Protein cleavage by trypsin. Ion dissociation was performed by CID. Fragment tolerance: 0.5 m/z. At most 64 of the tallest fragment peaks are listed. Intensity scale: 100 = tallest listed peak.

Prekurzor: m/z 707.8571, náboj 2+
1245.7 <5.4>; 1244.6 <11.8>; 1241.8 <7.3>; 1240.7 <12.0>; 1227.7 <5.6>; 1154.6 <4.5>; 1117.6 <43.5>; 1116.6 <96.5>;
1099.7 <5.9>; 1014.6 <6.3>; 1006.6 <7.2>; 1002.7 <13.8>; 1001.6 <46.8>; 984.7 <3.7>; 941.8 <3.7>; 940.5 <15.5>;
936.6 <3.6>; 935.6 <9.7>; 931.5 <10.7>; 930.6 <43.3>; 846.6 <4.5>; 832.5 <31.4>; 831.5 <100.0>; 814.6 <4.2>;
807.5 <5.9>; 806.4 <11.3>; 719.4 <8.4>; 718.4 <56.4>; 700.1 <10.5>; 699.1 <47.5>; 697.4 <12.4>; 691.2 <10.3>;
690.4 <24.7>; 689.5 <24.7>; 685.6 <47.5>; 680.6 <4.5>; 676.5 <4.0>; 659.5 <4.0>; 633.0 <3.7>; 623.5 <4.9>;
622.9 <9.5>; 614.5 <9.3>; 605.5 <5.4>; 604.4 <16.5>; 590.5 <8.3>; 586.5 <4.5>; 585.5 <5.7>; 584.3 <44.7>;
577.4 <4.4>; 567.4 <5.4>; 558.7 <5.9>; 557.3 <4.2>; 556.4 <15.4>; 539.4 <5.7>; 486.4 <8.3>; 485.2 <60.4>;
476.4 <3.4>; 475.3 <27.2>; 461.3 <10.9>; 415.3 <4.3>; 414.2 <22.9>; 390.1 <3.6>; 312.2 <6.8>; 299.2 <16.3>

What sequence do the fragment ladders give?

Neutral precursor mass: 1413.700 Da, from m/z 707.8571 at charge 2+.

With water plus a proton (19.018) as the starting point, the y ladder from the C-terminus reads:
y2 312.2: +293.2 = a gap consistent with H + R
y3 475.3: +163.1 = Y
y4 604.4: +129.1 = E
y5 718.4: +114.0 = N
y6 831.5: +113.1 = L/I
y7 930.6: +99.1 = V
y8 1001.6: +71.0 = A
y9 1116.6: +115.0 = D
y10 1244.6: +128.0 = K/Q
Remainder from the last y ion to MH+: 170.1 = L/I with the terminal +57.02

b ladder from the N-terminus, baseline proton = 1.007:
b ion 299.2: +298.2 = a gap, left open
b ion 414.2: +115.0 = D
b ion 485.2: +71.0 = A
b ion 584.3: +99.1 = V
b ion 697.4: +113.1 = L/I
b ion 940.5: +243.1 = a gap consistent with D + K/Q, or E + N, or G + W, or R + S
b ion 1240.7: +300.2 = a gap consistent with H + Y, or N + W
Last b ion to whole peptide (MH+, less water): 156.0 = R

The complement of y 312.2 lies 137.2 from b 1240.7: H

So the match is [Carbamidomethyl]-IQDAVLNEYHR, and its mass works out to 1413.700 Da. Caveat: nothing in these steps tells L from I or K from Q.

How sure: 0.90
Assigned peaks: b2 at 299.2, y2 at 312.2, b3 at 414.2, b3 M+1 at 415.3, y3 at 475.3, y3 M+1 at 476.4, b4 at 485.2, b4 M+1 at 486.4, a5 at 556.4, b5-NH3 at 567.4, b5 at 584.3, b5 M+1 at 585.5, y4 at 604.4, y4 M+1 at 605.5, y10 2+ at 622.9, b6 at 697.4, prec-H2O 2+ at 699.1, y5 at 718.4, y5 M+1 at 719.4, y6 at 831.5, y6 M+1 at 832.5, y7 at 930.6, y7 M+1 at 931.5, b8 at 940.5, y8 at 1001.6, y8 M+1 at 1002.7, y9 at 1116.6, y9 M+1 at 1117.6, b10 at 1240.7, b10 M+1 at 1241.8, y10 at 1244.6, y10 M+1 at 1245.7